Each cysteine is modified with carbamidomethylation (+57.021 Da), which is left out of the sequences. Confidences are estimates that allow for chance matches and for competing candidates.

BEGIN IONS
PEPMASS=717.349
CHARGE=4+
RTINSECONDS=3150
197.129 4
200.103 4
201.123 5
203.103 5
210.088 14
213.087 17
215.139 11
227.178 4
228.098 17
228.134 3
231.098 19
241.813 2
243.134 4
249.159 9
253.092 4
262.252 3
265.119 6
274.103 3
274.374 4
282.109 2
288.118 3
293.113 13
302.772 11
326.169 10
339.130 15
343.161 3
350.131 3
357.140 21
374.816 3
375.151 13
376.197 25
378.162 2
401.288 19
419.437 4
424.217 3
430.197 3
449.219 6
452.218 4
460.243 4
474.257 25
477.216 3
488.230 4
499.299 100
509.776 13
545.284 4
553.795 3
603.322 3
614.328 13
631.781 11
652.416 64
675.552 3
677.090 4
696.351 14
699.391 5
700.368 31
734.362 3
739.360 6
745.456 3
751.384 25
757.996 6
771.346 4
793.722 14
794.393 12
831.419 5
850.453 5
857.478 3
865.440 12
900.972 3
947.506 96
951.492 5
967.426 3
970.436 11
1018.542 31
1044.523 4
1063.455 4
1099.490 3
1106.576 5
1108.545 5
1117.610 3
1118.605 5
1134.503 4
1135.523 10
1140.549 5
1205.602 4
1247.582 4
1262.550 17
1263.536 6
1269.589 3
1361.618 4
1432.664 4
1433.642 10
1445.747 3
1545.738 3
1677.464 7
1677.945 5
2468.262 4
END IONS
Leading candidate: GSTEIYEGQTAHFEAQVAPVHDPNLR
How sure: 99%
Formula: C125H188N36O42
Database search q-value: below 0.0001
Protein: Titin (sls, Q9I7U4)
Protein positions: 2230-2255
Precursor neutral mass: 2865.367 Da
Order not shown by the fragments: G1-E4, G8-Q9, T10-A11, H12-F13, E14-Q16, P23-R26
Assignments: int PV = 197.129 | int AQ = 200.103 | int TE-CO = 203.103 | int DP = 213.087 | int EI-CO = 215.139 | b3-H2O = 228.098 | int QV = 228.134 | int TE = 231.098 | int EI = 243.134 | int HD = 253.092 | int YE-CO = 265.119 | int YE = 293.113 | b4-H2O = 357.140 | b4 = 375.151 | y6++ = 376.197 | a5 = 460.243 | y8++ = 474.257 | b5 = 488.230 | y4 = 499.299 | y9++ = 509.776 | y5 = 614.328 | y19+++ = 696.351 | y6-NH3 = 734.362 | y20+++ = 739.360 | y6 = 751.384 | y21+++ = 793.722 | y22+++ = 831.419 | y7 = 850.453 | y15++ = 865.440 | y8 = 947.506 | y17++ = 951.492 | y9 = 1018.542 | y20++ = 1108.545 | y10 = 1117.610 | y13 = 1445.747

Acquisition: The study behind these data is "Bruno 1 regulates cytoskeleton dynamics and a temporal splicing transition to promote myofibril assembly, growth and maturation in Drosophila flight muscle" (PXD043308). The sample under study is from Drosophila melanogaster. Experimental condition: material: flight muscle. Peptides were generated by digestion with trypsin. MS2 spectra: HCD, acquired on Q Exactive HF.